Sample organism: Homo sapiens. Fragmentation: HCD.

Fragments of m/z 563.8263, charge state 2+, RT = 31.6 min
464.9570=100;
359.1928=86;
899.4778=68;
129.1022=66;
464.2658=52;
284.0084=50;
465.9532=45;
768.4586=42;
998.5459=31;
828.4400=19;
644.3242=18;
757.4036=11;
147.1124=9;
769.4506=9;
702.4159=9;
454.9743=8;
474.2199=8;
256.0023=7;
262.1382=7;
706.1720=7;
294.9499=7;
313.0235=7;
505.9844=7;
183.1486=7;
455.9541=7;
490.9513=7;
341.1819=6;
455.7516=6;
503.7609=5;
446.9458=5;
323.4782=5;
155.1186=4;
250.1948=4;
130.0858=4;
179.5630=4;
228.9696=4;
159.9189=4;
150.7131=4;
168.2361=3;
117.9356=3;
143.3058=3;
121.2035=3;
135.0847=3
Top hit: KVAALGLDPDK (99%)
Formula: C50H87N13O16; Theoretical neutral mass: 1125.6394 Da; Share of listed intensity explained: 49%; Bond coverage: 9 of 10; From protein: Diphthine--ammonia ligase (DPH6, Q7L8W6); Location: 164-174; Organism: Homo sapiens
What each peak is: 147.1124 y1; 262.1382 y2; 359.1928 y3; 474.2199 y4; 644.3242 y6; 757.4036 y7; 828.4400 y8; 899.4778 y9; 998.5459 y10; 768.4586 b8; 129.1022 y1-H2O; 130.0858 y1-NH3; 341.1819 y3-H2O